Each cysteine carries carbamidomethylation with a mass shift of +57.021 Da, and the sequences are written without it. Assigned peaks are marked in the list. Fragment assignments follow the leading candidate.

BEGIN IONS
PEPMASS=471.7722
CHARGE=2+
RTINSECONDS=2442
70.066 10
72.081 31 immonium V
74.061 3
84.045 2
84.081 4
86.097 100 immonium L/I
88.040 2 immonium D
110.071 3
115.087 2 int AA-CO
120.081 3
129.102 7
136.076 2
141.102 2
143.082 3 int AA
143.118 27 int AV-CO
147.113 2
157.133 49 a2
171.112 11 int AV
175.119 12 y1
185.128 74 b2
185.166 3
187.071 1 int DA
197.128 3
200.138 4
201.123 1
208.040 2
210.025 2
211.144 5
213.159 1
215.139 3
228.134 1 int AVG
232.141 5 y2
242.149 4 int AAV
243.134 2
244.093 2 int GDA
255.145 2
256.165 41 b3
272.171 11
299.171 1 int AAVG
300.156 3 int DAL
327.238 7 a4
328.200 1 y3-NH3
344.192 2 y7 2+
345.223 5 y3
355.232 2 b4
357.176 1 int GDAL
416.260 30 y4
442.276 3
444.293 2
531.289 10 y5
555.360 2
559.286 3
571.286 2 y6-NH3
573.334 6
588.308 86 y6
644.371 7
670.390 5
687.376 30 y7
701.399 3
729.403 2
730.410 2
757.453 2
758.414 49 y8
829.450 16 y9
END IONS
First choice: LAAVGDALGR, 99%
Backbone bonds with an ion: 9 of 9; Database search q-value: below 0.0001; Protein's organism: Amycolatopsis mediterranei; Precursor neutral mass: 941.530 Da; Residues the ladder does not order: none

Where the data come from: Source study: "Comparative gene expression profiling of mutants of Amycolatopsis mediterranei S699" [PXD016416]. The sample under study is from Amycolatopsis mediterranei S699. Conditions of this sample: material: cells. Enzyme used for proteolysis: trypsin. Analysis was carried out on Q Exactive.